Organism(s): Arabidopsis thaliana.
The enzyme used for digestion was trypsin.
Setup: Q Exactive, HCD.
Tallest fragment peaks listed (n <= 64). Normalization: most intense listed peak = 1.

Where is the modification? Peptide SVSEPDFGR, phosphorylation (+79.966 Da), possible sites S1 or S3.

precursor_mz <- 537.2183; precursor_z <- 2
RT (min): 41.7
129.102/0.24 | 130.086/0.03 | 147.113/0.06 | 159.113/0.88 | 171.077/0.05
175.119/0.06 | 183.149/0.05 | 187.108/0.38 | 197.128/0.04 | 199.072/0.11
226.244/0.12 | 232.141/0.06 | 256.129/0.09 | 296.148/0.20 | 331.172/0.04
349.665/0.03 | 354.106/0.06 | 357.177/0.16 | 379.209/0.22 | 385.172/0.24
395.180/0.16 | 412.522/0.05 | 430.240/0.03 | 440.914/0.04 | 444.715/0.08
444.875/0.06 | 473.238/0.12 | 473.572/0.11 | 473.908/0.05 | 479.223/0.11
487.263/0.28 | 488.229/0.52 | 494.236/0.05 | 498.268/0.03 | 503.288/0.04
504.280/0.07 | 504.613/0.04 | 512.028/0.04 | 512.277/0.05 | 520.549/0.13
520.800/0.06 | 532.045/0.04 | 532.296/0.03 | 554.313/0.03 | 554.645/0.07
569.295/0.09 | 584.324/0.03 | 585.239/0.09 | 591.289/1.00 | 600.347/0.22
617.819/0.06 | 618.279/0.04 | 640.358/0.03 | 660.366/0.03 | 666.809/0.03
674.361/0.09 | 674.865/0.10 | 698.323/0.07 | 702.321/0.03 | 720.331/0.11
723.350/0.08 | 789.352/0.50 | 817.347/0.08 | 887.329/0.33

S3, not S1, is consistent with b2 at 187.108 and y7 at 887.329. The location is S3: SVS[Phospho]EPDFGR.

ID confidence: 99%
Interpreted peaks: y1 (175.119), y2 (232.141), y3 (379.209), y4 (494.236), y5 (591.289), y5++ (296.148), y6 (720.331), y7 (887.329), b2 (187.108), b3 (354.106), y6-H2O (702.321), y7-H3PO4 (789.352), y7-H3PO4++ (395.180), y8-H3PO4++ (444.715), b3-H3PO4 (256.129), b4-H3PO4 (385.172), a2 (159.113), parent-H3PO4++ (488.229)